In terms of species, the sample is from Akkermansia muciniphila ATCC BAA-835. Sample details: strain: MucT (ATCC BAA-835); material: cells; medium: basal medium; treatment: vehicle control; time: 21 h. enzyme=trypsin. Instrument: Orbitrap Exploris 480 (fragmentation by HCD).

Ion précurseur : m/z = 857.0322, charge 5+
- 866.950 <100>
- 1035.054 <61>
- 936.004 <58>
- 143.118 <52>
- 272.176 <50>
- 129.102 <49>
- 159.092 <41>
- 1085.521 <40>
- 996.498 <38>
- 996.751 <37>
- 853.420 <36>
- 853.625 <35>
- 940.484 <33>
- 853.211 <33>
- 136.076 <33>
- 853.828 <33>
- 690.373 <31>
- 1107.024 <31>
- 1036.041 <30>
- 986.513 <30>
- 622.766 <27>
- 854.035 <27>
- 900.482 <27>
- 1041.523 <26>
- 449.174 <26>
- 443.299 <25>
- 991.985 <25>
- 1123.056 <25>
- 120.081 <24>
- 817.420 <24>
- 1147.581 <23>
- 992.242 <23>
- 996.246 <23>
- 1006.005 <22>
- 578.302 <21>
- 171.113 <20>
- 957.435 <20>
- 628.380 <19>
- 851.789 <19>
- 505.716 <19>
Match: WLDEQGISYEDRHIVEQNPTAEELRSWIEGSGLPAKK - tentative, 60%; or anything else - tentative, 40%
Assignments: y1-H2O at 129.102, immonium Y at 136.076, immonium W at 159.092, a2 at 272.176, y4 at 443.299, y19+++ at 690.373, parent-H2O^5 at 853.420, parent-NH3^5 at 853.625, parent-NH3^5 isotope at 853.828, parent-NH3^5 2nd isotope at 854.035, y16++ at 900.482, y17++ at 936.004, y18++ at 986.513, y19++ at 1035.054, b18++ at 1107.024, y21-NH3++ at 1147.581